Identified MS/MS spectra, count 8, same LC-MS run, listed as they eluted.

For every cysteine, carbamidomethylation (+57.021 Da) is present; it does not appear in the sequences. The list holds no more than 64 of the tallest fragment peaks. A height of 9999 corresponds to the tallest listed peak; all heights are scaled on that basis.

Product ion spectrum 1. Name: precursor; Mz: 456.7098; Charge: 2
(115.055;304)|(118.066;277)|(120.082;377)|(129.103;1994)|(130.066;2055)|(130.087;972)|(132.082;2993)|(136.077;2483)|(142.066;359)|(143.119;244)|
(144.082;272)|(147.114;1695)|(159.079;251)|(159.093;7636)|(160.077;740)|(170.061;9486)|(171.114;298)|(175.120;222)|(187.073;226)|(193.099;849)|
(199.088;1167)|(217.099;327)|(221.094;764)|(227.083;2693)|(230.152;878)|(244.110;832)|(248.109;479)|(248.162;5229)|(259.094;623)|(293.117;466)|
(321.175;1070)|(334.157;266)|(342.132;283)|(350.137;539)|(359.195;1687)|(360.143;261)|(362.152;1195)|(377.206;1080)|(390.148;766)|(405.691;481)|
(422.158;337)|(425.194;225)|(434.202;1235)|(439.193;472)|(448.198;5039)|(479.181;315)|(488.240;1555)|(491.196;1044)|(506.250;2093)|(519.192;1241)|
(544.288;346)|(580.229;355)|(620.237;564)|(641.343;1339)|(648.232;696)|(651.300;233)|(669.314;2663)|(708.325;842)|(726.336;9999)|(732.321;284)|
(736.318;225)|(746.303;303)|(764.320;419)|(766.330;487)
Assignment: WGYEETK
Confidence: 99%
Molecular formula: C42H57N9O14
Share of listed intensity explained: 59%
Peak assignments: 726.336 (y6), 159.093 (imm W), 248.162 (y2), 448.198 (parent-NH3^2+), 669.314 (y5), 136.077 (imm Y), 506.250 (y4), 129.103 (y1-H2O), 147.114 (y1), 359.195 (y3-H2O), 488.240 (y4-H2O), 377.206 (y3), 130.087 (y1-NH3), 230.152 (y2-H2O), 193.099 (int(GY-CO)), 708.325 (y6-H2O), 244.110 (b2), 221.094 (int(GY)), 259.094 (int(EE)), 350.137 (int(GYE)), 293.117 (int(YE)), 422.158 (int(YEE)), 479.181 (int(GYEE)), 342.132 (int(EET-H2O)), 360.143 (int(EET)), 651.300 (y5-H2O)

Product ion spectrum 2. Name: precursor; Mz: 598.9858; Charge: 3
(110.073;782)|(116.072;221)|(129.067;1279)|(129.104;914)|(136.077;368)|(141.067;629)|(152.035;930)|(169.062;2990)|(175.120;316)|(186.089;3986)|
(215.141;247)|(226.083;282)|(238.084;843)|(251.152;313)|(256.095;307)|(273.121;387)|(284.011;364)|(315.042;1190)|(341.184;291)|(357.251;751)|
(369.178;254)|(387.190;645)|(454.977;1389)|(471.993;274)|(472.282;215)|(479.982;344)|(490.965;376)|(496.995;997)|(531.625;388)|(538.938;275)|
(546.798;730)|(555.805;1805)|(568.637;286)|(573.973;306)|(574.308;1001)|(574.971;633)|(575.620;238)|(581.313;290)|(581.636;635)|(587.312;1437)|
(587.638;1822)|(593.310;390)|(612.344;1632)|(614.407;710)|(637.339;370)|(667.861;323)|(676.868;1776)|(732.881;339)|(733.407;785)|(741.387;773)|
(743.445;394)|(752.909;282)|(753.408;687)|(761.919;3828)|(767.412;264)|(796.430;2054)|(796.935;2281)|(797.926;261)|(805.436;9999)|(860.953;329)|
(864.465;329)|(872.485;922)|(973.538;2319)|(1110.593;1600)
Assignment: GQSGLELHTEETRPLK
Confidence: 99%
Molecular formula: C76H127N23O27
Share of listed intensity explained: 68%
Source protein: Zinc finger and SCAN domain-containing protein 20 (ZSCAN20, P17040)
Taxon: Homo sapiens
Peak assignments: 805.436 (y14^2+), 186.089 (b2), 761.919 (y13^2+), 169.062 (b2-NH3), 973.538 (y8), 796.935 (y14-H2O^2+ isotope), 796.430 (y14-H2O^2+), 555.805 (y9^2+), 676.868 (y11^2+), 612.344 (y10^2+), 1110.593 (y9), 872.485 (y7), 129.104 (y1-H2O), 733.407 (y12^2+), 110.073 (imm H), 357.251 (y3), 546.798 (y9-H2O^2+), 614.407 (y5), 753.408 (y13-NH3^2+), 387.190 (int(SGLE)), 743.445 (y6), 593.310 (parent-NH3^3+), 273.121 (b3), 860.953 (y15-NH3^2+), 667.861 (y11-H2O^2+), 251.152 (int(LH)), 256.095 (b3-NH3), 752.909 (y13-H2O^2+)

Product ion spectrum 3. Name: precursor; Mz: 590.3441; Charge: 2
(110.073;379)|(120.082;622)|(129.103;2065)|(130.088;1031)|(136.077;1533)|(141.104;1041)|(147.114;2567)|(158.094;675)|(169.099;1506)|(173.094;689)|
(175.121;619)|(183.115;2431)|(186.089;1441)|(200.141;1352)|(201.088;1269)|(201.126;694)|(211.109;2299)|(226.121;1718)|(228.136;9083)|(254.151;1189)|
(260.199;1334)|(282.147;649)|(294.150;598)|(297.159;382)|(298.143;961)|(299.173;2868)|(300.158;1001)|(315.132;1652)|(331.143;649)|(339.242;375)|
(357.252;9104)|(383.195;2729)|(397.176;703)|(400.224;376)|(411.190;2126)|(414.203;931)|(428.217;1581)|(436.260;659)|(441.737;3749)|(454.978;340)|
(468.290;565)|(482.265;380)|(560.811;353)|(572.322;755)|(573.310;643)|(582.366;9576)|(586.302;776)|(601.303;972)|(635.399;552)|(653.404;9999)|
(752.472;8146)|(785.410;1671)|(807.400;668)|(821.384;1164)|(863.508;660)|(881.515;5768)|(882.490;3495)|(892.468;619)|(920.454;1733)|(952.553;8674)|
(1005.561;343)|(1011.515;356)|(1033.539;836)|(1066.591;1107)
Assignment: LNAEVAPQPLK
Confidence: 99%
Molecular formula: C53H90N14O16
Share of listed intensity explained: 74%
Source protein: Zinc finger and SCAN domain-containing protein 20 (ZSCAN20, P17040)
Taxon: Homo sapiens
Peak assignments: 653.404 (y6), 582.366 (y5), 357.252 (y3), 228.136 (b2), 952.553 (y9), 752.472 (y7), 881.515 (y8), 299.173 (b3), 147.114 (y1), 211.109 (b2-NH3), 411.190 (b4-NH3), 129.103 (y1-H2O), 226.121 (int(PQ)), 315.132 (int(NAE)), 428.217 (b4), 169.099 (int(AP)), 186.089 (int(NA)), 200.141 (a2), 260.199 (y2), 201.088 (int(AE)), 1066.591 (y10), 141.104 (int(AP-CO)), 130.088 (y1-NH3), 300.158 (int(AEV)), 414.203 (int(NAEV)), 173.094 (int(AE-CO)), 158.094 (int(NA-CO)), 863.508 (y8-H2O), 436.260 (int(PQPL)), 282.147 (b3-NH3), 468.290 (y4-NH3), 297.159 (int(APQ)), 400.224 (a4), 339.242 (y3-H2O)

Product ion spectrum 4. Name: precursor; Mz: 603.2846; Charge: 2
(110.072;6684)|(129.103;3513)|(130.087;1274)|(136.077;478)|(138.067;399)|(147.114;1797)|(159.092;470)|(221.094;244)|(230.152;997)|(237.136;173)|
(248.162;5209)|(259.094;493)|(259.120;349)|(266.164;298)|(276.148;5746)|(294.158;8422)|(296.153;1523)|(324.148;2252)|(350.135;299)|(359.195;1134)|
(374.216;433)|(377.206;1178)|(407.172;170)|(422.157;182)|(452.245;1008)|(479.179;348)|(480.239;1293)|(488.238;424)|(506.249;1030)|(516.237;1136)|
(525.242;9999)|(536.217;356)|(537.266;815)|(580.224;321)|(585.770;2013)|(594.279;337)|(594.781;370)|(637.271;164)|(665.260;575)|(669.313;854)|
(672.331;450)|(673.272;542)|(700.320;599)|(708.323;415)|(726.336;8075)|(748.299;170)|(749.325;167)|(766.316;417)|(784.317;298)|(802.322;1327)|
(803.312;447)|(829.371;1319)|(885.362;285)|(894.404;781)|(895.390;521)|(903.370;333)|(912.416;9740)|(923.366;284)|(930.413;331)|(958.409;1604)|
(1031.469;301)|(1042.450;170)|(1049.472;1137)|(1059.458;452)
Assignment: GVHWGYEETK
Confidence: 99%
Molecular formula: C55H76N14O17
Share of listed intensity explained: 90%
Peak assignments: 525.242 (y8^2+), 912.416 (y7), 294.158 (b3), 726.336 (y6), 110.072 (imm H), 276.148 (b3-H2O), 248.162 (y2), 129.103 (a2), 324.148 (int(HW)), 147.114 (y1), 958.409 (b8), 296.153 (int(HW-CO)), 829.371 (b7), 480.239 (b4), 130.087 (y1-NH3), 377.206 (y3), 1049.472 (y8), 516.237 (y8-H2O^2+), 359.195 (y3-H2O), 506.249 (y4), 452.245 (a4), 230.152 (y2-H2O), 669.313 (y5), 894.404 (y7-H2O), 700.320 (b6), 895.390 (y7-NH3), 259.094 (int(EE)), 136.077 (imm Y), 159.092 (imm W), 1059.458 (b9), 672.331 (a6), 488.238 (y4-H2O), 708.323 (y6-H2O), 594.781 (parent-H2O^2+ isotope), 536.217 (int(WGYE)), 479.179 (int(GYEE)), 594.279 (parent-H2O^2+), 930.413 (a8), 1031.469 (y8-H2O), 350.135 (int(GYE)), 266.164 (a3), 221.094 (int(GY)), 422.157 (int(YEE)), 237.136 (int(VH)), 407.172 (int(WGY))

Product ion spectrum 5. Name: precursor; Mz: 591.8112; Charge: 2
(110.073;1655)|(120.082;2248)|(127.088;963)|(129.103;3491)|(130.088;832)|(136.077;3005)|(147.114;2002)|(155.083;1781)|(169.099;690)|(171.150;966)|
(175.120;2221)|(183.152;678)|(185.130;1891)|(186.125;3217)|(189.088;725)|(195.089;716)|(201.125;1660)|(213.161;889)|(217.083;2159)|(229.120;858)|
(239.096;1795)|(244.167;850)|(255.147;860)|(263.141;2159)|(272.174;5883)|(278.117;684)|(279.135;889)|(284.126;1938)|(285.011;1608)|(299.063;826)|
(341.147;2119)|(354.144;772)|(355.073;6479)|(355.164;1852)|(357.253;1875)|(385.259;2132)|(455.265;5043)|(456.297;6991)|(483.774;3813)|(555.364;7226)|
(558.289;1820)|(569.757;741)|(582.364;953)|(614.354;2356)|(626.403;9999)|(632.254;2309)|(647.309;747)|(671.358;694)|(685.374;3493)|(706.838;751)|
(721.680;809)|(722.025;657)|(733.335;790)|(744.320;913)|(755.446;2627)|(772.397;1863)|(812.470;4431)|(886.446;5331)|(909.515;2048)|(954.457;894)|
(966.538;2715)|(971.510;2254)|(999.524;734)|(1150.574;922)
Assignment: TDGPGEAVALPR
Confidence: 99%
Molecular formula: C50H83N15O18
Share of listed intensity explained: 50%
Source protein: Zinc finger and SCAN domain-containing protein 20 (ZSCAN20, P17040)
Taxon: Homo sapiens
Peak assignments: 626.403 (y6), 555.364 (y5), 456.297 (y4), 272.174 (y2), 455.265 (y9^2+), 812.470 (y8), 483.774 (y10^2+), 966.538 (y10), 755.446 (y7), 175.120 (y1), 217.083 (b2), 385.259 (y3), 341.147 (int(GPGE)), 909.515 (y9), 284.126 (int(PGE)), 185.130 (int(AL)), 355.164 (int(PGEA)), 155.083 (int(GP)), 127.088 (int(GP-CO)), 255.147 (y2-NH3), 189.088 (a2)

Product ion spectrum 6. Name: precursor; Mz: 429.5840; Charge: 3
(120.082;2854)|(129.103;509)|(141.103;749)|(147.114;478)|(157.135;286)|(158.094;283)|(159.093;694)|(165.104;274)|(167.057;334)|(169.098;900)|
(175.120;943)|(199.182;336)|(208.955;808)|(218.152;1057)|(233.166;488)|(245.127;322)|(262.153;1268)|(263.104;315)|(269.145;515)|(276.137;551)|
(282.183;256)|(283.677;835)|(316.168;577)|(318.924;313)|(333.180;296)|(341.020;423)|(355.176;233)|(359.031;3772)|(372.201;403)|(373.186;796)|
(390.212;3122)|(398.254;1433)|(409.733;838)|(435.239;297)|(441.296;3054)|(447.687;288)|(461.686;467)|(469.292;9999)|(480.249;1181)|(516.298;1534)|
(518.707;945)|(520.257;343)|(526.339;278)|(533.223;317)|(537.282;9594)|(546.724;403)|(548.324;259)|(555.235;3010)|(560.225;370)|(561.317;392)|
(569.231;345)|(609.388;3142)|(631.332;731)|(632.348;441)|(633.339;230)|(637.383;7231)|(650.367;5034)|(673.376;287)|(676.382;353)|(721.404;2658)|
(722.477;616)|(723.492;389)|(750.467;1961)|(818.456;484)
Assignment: RIAGAPALFQSR
Confidence: 99%
Molecular formula: C57H95N19O15
Share of listed intensity explained: 72%
Source protein: Zinc finger and SCAN domain-containing protein 20 (ZSCAN20, P17040)
Taxon: Homo sapiens
Peak assignments: 469.292 (b5), 537.282 (y4), 637.383 (b7), 650.367 (y5), 609.388 (a7), 390.212 (y3), 441.296 (a5), 120.082 (imm F), 721.404 (y6), 750.467 (b8), 398.254 (b4), 262.153 (y2), 175.120 (y1), 169.098 (int(AP)), 409.733 (y7^2+), 283.677 (b6^2+), 373.186 (y3-NH3), 141.103 (int(AP-CO)), 722.477 (a8), 276.137 (int(FQ)), 269.145 (y4^2+), 818.456 (y7), 372.201 (y3-H2O), 520.257 (y4-NH3), 245.127 (y2-NH3), 158.094 (y1-NH3), 282.183 (int(PAL)), 633.339 (y5-NH3)

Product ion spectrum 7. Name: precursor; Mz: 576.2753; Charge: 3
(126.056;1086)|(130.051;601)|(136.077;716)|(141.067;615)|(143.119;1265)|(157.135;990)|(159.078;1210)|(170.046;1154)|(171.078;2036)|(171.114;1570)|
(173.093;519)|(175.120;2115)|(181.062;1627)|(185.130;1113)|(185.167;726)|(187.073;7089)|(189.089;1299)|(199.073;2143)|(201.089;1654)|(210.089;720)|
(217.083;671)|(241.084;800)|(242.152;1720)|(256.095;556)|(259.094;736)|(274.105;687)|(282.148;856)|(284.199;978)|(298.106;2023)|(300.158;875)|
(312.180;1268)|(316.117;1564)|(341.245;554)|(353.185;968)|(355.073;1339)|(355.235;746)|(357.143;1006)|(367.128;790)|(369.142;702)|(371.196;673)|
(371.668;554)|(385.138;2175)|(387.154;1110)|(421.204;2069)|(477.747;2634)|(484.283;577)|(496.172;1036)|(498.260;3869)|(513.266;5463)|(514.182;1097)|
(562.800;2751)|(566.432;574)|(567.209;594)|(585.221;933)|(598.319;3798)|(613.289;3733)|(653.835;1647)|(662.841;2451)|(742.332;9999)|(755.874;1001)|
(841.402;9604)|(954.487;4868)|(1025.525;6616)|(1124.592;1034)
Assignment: ESGEEAVALVEDWHR
Confidence: 99%
Molecular formula: C74H111N21O27
Share of listed intensity explained: 85%
Source protein: Zinc finger and SCAN domain-containing protein 20 (ZSCAN20, P17040)
Taxon: Homo sapiens
Peak assignments: 742.332 (y5), 841.402 (y6), 187.073 (int(GE)), 1025.525 (y8), 513.266 (y8^2+), 954.487 (y7), 498.260 (y3), 598.319 (y10^2+), 613.289 (y4), 562.800 (y9^2+), 477.747 (y7^2+), 662.841 (y11^2+), 385.138 (b4-H2O), 199.073 (b2-H2O), 175.120 (y1), 421.204 (y6^2+), 298.106 (int(GEE-H2O)), 242.152 (int(AVA)), 201.089 (int(EA)), 653.835 (y11-H2O^2+), 171.114 (int(AV)), 316.117 (int(GEE)), 189.089 (a2), 312.180 (y2), 143.119 (int(AV-CO)), 159.078 (int(GE-CO)), 185.130 (int(AL)), 387.154 (int(GEEA)), 514.182 (b5-H2O), 1124.592 (y9), 755.874 (y13^2+), 157.135 (int(AL-CO)), 284.199 (int(VAL)), 585.221 (b6-H2O), 300.158 (int(EAV)), 282.148 (int(EAV-H2O)), 241.084 (int(EE-H2O)), 355.235 (int(AVAL)), 259.094 (int(EE)), 274.105 (b3), 371.196 (int(EAVA)), 217.083 (b2), 256.095 (b3-H2O), 371.668 (y5^2+), 173.093 (int(EA-CO))

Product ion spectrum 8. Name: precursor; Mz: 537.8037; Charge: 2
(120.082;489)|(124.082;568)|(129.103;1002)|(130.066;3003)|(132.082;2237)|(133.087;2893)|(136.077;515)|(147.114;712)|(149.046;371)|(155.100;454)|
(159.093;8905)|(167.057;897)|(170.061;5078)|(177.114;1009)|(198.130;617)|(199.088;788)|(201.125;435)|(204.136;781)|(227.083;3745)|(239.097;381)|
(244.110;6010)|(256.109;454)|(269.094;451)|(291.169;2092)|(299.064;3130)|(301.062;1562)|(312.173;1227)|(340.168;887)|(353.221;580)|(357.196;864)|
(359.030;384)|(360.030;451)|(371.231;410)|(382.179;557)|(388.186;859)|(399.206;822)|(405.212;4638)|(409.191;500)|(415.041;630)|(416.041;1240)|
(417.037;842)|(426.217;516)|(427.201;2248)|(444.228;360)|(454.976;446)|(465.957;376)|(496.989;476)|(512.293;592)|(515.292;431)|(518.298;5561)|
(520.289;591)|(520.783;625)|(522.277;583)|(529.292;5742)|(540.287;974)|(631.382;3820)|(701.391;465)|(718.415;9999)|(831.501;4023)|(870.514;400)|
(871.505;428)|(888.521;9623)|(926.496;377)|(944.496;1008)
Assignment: WGLSLINSGK
Confidence: 99%
Molecular formula: C49H79N13O14
Share of listed intensity explained: 59%
Source protein: Zinc finger and SCAN domain-containing protein 20 (ZSCAN20, P17040)
Taxon: Homo sapiens
Peak assignments: 718.415 (y7), 888.521 (y9), 159.093 (imm W), 244.110 (b2), 529.292 (parent-NH3^2+), 518.298 (y5), 405.212 (y4), 831.501 (y8), 631.382 (y6), 291.169 (y3), 129.103 (y1-H2O), 357.196 (b3), 388.186 (y4-NH3), 204.136 (y2), 147.114 (y1), 426.217 (b4-H2O), 701.391 (y7-NH3), 201.125 (int(LS)), 371.231 (int(GLSL)), 870.514 (y9-H2O), 444.228 (b4)

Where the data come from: Sample organism: Homo sapiens. Dissociation method: HCD.